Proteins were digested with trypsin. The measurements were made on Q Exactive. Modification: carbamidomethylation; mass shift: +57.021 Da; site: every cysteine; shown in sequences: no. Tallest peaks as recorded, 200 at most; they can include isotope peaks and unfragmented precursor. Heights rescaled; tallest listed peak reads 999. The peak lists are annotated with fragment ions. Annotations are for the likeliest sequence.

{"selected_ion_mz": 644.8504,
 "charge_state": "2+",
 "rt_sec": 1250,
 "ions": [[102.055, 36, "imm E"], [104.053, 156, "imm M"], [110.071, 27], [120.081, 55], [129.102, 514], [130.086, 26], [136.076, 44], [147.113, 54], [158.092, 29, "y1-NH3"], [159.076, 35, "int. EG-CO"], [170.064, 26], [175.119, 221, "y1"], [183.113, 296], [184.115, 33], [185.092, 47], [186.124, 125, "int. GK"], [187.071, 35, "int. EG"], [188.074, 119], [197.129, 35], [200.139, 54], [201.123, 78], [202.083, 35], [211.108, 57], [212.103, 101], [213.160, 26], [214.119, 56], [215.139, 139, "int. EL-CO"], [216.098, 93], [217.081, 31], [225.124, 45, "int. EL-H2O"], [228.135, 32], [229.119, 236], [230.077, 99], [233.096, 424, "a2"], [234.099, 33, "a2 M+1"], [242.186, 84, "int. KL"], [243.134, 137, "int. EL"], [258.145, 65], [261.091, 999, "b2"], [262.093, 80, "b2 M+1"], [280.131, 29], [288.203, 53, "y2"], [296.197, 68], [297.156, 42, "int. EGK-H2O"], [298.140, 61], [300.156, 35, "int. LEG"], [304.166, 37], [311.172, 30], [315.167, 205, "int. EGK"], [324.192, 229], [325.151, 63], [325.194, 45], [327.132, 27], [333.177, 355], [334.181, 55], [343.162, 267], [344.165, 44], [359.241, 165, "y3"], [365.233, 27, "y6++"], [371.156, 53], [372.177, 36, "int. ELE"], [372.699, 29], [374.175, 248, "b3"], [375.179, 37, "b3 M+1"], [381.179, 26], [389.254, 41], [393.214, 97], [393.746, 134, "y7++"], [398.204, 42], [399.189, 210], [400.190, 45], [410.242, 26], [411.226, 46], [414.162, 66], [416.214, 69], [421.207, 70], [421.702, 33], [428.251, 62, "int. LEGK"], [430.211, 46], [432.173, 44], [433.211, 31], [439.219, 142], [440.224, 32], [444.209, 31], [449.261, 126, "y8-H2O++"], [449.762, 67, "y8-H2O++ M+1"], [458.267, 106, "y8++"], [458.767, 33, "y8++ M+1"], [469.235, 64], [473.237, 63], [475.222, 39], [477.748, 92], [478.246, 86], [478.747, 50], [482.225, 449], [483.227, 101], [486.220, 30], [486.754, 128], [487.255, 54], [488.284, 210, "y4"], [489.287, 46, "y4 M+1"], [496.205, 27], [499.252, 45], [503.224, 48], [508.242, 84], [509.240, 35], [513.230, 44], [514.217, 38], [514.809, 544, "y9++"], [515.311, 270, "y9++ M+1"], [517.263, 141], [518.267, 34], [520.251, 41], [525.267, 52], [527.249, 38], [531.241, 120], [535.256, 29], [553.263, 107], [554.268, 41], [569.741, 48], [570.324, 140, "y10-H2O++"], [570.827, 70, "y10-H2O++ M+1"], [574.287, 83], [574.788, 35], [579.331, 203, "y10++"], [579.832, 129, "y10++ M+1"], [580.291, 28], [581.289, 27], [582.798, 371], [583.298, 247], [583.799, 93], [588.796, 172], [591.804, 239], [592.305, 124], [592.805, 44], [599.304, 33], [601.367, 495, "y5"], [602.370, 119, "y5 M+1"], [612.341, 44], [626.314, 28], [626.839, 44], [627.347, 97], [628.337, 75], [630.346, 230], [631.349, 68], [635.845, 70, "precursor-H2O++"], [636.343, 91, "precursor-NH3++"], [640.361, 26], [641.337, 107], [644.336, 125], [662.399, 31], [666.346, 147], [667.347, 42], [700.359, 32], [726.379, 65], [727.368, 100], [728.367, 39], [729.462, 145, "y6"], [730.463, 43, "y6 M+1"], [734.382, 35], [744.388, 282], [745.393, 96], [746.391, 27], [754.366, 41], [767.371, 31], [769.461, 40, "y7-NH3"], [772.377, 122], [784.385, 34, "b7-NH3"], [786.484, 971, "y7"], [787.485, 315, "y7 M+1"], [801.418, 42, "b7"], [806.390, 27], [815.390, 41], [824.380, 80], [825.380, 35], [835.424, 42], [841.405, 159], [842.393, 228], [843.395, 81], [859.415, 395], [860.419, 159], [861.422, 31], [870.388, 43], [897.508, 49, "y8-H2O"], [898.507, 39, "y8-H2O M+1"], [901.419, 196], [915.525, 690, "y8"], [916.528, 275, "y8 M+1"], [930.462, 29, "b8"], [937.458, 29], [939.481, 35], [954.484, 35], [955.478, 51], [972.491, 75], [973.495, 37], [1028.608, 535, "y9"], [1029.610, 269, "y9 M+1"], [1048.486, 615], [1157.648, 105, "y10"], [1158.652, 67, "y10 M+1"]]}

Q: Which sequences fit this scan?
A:
* MELEGKLEALR | very high, 99%

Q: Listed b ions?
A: b2, b3, b7 and b8.

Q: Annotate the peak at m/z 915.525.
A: You are looking at y8 at m/z 915.525, which corresponds to the last 8 residues (EGKLEALR), charge 1+.

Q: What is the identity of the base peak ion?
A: The signal at m/z 261.091 corresponds to b2, namely the first 2 residues (ME), charge 1+.